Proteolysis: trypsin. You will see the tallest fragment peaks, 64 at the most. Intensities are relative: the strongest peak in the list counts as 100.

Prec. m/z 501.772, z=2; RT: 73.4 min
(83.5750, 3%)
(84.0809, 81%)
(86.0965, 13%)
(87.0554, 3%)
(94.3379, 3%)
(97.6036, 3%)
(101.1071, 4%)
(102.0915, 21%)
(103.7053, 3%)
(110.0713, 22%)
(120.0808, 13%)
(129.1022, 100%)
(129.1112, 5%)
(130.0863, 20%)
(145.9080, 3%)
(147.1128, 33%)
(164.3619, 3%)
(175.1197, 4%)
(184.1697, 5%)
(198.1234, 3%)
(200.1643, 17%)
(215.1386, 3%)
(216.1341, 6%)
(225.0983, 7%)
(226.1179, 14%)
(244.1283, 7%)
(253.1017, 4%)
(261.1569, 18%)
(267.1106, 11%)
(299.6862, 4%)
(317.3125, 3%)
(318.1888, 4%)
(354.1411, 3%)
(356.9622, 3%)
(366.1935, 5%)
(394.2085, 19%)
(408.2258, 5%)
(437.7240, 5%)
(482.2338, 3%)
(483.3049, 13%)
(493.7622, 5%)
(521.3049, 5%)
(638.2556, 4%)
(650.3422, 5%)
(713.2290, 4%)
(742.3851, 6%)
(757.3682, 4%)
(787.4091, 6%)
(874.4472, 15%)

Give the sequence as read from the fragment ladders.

The neutral mass calculated from the precursor m/z 501.772 and charge 2+ is 1001.529 Da.

y series, read from the C-terminus, beginning at water plus a proton (19.018):
y1 147.1128: +128.0950 = K
y2 261.1569: +114.0441 = N
y3 408.2258: +147.0689 = F
y4 521.3049: +113.0791 = L/I
y5 650.3422: +129.0373 = E
y6 787.4091: +137.0669 = H
y7 874.4472: +87.0381 = S
Delta (MH+ - last y): 128.09 = K

b series (read from the N-terminus; start 1.007, a proton):
b2 216.1341: +215.1268 = a gap, perhaps K + S
b4 482.2338: +266.0997 = a gap, perhaps E + H
b6 742.3851: +260.1513 = a gap, perhaps F + L/I
MH+ - H2O - last b ion: 242.14 = a gap, perhaps E + L/I, or K + N

KSHEIFNK, calculated mass 1001.529 Da, is the peptide that was matched. The mass differences alone cannot distinguish L from I.

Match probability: 0.99
Fragment matches:
147.1128,y1 +K
261.1569,y2 +N
408.2258,y3 +F
521.3049,y4 +I
650.3422,y5 +E
787.4091,y6 +H
394.2085,y6^2
874.4472,y7 +S
437.7240,y7^2
216.1341,b2 +KS
482.2338,b4 +HE
742.3851,b6 +IF
129.1022,y1-H2O
130.0863,y1-NH3
244.1283,y2-NH3
198.1234,b2-H2O
101.1071,a1
354.1411,internal SHE
84.0809,immonium K-NH3
86.0965,immonium L/I
87.0554,immonium N
110.0713,immonium H
120.0808,immonium F